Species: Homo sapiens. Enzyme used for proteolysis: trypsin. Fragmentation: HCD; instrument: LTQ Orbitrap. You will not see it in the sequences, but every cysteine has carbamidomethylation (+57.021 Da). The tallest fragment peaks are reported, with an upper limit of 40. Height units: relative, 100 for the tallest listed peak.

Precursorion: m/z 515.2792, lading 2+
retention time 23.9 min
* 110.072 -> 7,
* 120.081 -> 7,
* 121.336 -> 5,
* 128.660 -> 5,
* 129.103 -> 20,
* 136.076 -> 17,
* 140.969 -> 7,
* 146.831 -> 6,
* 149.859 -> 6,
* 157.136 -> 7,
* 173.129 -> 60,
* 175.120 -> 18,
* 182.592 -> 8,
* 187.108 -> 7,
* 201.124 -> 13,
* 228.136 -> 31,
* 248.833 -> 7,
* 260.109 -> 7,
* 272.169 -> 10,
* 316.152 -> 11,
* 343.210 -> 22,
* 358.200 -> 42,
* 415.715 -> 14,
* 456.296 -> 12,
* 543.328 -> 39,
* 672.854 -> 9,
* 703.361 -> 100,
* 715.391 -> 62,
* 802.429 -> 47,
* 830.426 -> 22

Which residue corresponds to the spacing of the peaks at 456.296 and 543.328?
The match is serine (S): gap 87.032, residue mass 87.032.

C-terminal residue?
Arginine, symbol R.

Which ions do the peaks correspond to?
{"175.12": "y1", "343.21": "y3", "456.30": "y4", "543.33": "y5", "272.17": "y5 2+", "703.36": "y6", "802.43": "y7", "228.14": "b3", "173.13": "int(SL-CO)", "201.12": "int(SL)", "260.11": "int(VC)"}

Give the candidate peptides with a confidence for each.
{"AGVVCSLPAR": 0.99}

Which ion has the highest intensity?
mz=703.361; ion=y6; description=the last 6 residues (CSLPAR), charge 1+

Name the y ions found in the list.
y1, y3, y4, y5, y6 and y7.

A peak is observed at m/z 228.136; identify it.
What appears at m/z 228.136 is b3, namely the first 3 residues (AGV), charge 1+.